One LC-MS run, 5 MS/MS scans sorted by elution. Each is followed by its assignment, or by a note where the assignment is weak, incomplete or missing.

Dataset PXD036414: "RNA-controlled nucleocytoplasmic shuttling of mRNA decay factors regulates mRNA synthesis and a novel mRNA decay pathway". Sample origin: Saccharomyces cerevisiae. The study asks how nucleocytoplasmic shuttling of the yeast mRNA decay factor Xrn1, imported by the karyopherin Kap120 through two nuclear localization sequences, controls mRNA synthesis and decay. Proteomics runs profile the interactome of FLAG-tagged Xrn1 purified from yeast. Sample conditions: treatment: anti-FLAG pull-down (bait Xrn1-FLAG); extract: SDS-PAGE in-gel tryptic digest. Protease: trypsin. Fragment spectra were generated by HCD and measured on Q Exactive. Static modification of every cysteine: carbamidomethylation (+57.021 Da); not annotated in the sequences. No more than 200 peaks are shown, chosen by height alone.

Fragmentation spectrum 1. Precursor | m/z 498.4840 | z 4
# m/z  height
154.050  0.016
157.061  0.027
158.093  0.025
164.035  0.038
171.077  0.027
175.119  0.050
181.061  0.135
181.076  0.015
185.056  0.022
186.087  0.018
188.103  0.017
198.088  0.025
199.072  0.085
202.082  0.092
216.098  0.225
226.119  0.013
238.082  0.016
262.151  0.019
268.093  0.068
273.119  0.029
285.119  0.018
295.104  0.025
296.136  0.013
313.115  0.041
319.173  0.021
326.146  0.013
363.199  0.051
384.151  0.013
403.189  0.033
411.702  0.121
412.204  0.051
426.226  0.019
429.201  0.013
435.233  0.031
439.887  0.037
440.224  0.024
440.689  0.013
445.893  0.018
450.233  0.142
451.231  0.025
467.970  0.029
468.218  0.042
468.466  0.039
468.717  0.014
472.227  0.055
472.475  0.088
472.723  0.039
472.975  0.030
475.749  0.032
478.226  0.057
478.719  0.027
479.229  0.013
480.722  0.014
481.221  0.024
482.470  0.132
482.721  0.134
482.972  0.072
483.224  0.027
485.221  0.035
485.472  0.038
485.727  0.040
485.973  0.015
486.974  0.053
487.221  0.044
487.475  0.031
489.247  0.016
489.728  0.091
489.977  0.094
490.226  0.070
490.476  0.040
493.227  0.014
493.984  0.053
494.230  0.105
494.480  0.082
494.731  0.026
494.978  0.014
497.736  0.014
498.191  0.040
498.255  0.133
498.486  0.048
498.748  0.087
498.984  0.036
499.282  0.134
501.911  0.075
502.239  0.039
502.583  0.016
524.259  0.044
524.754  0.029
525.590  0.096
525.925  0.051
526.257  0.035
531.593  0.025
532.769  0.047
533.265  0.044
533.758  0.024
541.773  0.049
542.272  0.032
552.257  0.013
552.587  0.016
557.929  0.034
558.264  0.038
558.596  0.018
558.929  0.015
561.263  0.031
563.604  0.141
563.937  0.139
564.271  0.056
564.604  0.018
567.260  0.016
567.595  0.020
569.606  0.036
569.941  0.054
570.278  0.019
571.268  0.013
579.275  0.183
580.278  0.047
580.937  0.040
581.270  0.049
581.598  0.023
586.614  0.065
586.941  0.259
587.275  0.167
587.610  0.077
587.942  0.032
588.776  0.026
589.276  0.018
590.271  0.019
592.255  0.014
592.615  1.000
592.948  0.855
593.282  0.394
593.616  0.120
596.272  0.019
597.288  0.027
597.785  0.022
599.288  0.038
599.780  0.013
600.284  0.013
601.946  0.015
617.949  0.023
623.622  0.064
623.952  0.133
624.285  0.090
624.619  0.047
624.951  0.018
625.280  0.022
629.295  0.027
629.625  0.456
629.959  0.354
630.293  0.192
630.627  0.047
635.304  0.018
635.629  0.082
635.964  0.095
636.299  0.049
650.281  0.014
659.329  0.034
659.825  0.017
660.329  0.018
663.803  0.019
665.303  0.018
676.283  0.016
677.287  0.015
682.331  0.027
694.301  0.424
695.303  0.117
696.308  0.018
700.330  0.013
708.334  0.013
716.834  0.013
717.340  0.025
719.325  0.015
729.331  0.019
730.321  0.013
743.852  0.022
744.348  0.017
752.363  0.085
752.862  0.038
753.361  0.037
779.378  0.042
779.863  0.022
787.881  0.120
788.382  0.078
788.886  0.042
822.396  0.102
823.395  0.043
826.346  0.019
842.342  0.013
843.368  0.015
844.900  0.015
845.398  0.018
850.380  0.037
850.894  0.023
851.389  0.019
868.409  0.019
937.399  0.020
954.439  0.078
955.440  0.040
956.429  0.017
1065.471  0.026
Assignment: STLSTSSTGM(+15.99)LSPTSSSSTR, probability 35%
Peak annotations: y1-NH3 = 158.093, b2-H2O = 171.077, y1 = 175.119, y3 = 363.199, y8-NH3(2+) = 403.189, y8(2+) = 411.702, y8(2+)+i = 412.204, y4 = 450.233, precursor-H2O(4+) = 493.984, precursor-NH3(4+) = 494.230, precursor-NH3(4+)+i = 494.480, precursor-NH3(4+)+2i = 494.731, precursor-NH3(4+)+3i = 494.978, precursor(4+) = 498.486, b9 = 822.396, b9+i = 823.395, y17(2+) = 845.398

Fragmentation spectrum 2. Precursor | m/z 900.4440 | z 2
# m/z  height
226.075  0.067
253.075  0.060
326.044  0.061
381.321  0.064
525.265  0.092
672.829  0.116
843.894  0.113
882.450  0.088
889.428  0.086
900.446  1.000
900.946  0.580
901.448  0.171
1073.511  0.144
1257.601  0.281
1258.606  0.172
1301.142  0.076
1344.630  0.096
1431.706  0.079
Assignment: LPASSSPSPSPTSSASPSR, probability 90%
Error: +2.1 ppm | Bonds covered: 5 of 18 | Residues the ladder does not order: P2-S5, P7-S8, P9-S10, P11-R19
Peak annotations: b6-H2O = 525.265, y14(2+) = 672.829, y18(2+) = 843.894, y9 = 889.428, y11 = 1073.511, y13 = 1257.601, y13+i = 1258.606, y14 = 1344.630

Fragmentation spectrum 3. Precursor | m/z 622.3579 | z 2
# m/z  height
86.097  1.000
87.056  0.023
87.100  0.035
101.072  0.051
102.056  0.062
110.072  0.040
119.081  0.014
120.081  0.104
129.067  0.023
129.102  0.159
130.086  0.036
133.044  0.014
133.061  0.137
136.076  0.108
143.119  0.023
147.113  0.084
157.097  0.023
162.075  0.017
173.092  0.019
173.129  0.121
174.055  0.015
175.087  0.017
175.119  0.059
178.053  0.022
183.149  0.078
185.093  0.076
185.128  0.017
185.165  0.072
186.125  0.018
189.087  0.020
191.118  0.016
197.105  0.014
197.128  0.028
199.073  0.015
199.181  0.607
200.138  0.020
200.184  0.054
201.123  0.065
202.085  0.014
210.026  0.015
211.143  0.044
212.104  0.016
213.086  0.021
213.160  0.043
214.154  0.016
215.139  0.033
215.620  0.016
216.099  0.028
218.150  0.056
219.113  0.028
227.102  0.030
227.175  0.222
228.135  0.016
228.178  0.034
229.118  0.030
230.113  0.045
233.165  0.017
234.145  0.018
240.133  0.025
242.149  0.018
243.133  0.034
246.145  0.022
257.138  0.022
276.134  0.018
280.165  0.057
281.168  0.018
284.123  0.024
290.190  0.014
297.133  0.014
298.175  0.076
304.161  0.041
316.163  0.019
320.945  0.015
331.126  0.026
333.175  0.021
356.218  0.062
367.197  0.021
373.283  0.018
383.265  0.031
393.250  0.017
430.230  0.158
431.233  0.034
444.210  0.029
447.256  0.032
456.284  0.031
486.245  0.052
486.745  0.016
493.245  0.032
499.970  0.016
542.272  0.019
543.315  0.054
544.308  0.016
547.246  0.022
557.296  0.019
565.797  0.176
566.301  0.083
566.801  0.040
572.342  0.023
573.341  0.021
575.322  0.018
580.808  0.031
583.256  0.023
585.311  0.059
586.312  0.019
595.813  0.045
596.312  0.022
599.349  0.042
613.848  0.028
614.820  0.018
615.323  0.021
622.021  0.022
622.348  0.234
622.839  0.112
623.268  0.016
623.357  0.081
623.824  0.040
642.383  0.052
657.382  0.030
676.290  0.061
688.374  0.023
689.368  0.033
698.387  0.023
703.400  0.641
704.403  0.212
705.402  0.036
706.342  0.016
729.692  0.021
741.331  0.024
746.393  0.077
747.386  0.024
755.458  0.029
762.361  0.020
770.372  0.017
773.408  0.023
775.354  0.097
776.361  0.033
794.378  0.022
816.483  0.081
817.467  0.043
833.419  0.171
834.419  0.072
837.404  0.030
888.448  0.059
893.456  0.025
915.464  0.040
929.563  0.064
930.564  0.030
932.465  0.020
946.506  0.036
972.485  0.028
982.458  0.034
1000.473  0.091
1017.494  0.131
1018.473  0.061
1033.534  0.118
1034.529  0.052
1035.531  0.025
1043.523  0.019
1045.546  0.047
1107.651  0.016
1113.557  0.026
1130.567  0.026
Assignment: unidentified

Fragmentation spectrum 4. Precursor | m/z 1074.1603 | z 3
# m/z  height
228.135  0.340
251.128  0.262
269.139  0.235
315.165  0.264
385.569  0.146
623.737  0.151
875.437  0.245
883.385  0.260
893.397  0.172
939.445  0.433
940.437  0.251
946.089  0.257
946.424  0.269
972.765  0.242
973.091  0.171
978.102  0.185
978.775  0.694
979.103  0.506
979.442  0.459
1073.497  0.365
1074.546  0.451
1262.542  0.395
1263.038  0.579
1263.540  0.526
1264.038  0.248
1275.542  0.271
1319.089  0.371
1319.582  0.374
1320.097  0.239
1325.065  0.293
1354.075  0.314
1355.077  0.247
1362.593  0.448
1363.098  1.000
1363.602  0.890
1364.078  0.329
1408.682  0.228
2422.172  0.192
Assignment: not identified

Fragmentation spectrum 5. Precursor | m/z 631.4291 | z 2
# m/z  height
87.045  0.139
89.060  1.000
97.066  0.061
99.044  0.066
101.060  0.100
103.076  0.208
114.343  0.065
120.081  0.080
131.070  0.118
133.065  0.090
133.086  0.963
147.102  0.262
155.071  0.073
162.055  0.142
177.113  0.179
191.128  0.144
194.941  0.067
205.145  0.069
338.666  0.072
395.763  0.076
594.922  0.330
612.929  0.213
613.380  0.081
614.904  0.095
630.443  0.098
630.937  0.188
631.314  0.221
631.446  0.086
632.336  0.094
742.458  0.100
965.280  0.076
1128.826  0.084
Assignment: no confident match